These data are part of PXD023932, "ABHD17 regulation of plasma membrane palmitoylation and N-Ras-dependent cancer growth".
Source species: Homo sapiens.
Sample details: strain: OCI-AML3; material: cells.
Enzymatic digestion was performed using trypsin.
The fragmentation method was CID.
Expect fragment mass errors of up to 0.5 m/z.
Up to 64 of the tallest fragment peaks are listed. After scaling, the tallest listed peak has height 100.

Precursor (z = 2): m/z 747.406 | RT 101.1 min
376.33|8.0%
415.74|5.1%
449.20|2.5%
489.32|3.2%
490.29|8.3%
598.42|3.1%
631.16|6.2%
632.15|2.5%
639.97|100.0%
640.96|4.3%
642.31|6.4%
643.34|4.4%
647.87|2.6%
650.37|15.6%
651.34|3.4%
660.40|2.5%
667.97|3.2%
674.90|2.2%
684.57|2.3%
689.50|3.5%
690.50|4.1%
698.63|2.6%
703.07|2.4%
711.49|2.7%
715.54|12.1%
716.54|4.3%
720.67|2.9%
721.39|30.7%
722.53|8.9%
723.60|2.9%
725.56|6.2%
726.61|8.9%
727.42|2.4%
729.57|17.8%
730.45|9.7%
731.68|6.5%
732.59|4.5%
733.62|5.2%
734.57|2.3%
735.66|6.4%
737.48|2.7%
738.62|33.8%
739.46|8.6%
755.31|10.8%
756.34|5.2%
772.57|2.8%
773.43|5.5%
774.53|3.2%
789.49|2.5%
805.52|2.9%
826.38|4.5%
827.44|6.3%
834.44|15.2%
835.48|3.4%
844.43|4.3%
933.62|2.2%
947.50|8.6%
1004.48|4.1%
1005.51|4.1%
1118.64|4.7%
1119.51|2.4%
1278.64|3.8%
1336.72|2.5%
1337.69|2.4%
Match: NTPSFLIAC[+57.0215]NK[+229.1629] (0.99)
Mods: carbamidomethylation on C9 and a TMT 6/10/11-plex tag on K11
Molecular formula: C63[13C]4H109N16[15N]O19S
Intensity explained: 62%
Bonds covered: 8 of 10
Protein: Signal recognition particle receptor subunit beta (SRPRB, Q9Y5M8)
Observed mass: 1492.797 Da
Peak assignments: {"y9++": 639.97, "precursor-H2O++": 738.62, "y4": 721.39, "y3": 650.37, "y5": 834.44, "b7-H2O": 755.31, "y4 isotope": 722.53, "y6": 947.50, "y2": 490.29, "y1": 376.33, "b6-H2O": 642.31, "b8-NH3": 827.44, "b7": 773.43, "b10": 1118.64, "b8-H2O": 826.38, "b8": 844.43, "y10++": 690.50, "b9": 1004.48, "y9": 1278.64, "y3 isotope": 651.34, "y5 isotope": 835.48, "b7 isotope": 774.53, "b6": 660.40, "b10 isotope": 1119.51}